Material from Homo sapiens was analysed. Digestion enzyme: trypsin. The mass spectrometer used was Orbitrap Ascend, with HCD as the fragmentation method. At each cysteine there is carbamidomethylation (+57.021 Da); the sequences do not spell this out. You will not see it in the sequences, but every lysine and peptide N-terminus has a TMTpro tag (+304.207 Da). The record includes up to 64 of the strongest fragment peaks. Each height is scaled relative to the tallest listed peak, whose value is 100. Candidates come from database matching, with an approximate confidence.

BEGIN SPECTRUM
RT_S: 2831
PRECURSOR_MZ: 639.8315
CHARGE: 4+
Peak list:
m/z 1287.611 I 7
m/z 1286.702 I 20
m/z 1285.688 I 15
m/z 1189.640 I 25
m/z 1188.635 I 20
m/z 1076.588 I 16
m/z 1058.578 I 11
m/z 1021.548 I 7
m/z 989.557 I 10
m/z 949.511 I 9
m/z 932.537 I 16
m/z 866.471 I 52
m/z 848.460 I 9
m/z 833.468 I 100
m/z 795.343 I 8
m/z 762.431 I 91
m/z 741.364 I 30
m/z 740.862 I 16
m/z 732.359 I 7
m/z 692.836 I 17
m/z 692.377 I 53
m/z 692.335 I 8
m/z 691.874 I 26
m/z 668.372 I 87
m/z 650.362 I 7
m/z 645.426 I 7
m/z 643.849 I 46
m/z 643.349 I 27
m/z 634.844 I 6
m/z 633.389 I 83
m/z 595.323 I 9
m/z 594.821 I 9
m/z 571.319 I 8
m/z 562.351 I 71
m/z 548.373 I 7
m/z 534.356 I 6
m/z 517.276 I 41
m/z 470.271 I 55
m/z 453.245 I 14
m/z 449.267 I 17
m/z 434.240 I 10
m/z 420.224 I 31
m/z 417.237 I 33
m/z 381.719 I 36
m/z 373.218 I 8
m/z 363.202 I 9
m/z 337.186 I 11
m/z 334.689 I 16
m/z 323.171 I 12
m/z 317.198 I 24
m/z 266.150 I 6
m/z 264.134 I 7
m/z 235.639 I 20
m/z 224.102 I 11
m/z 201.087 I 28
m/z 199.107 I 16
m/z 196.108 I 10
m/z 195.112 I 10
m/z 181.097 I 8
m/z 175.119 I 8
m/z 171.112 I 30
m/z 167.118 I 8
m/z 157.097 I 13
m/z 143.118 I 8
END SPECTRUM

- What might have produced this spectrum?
  GSLAEAVGSPPPAAT[+79.9663]PTPTPPTR
ID confidence: high
Also possible: none close

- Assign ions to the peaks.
  175.119 y1
373.218 y3
470.271 y4
235.639 y4++
571.319 y5
668.372 y6
334.689 y6++
866.471 y8
692.335 y13++
740.862 y14++
449.267 b2
562.351 b3
633.389 b4
762.431 b5
833.468 b6
932.537 b7
989.557 b8
1076.588 b9
453.245 y4-NH3
650.362 y6-H2O
848.460 y8-H2O
949.511 y9-H3PO4
1188.635 y12-H3PO4
594.821 y12-H3PO4++
1285.688 y13-H3PO4
643.349 y13-H3PO4++
691.874 y14-H3PO4++
1058.578 b9-H2O
534.356 a3
143.118 internal AV-CO
157.097 internal VG
167.118 internal PP-CO
171.112 internal AV
181.097 internal PT-H2O
195.112 internal PP
199.107 internal PT
201.087 internal AE
266.150 internal PPA
337.186 internal PPAA
363.202 internal PPPA
434.240 internal PPPAA
595.323 y12-H3PO4++ isotope
1189.640 y12-H3PO4 isotope
1286.702 y13-H3PO4 isotope

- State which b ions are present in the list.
  b2, b3, b4, b5, b6, b7, b8 and b9.

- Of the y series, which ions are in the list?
  y1, y3, y4, y5, y6, y8, y13 and y14.

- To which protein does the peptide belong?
  Epsin-1 (EPN1, Q9Y6I3), residues 446 to 468.

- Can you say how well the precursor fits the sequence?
  +0.5 ppm, based on a calculated m/z of 639.8312.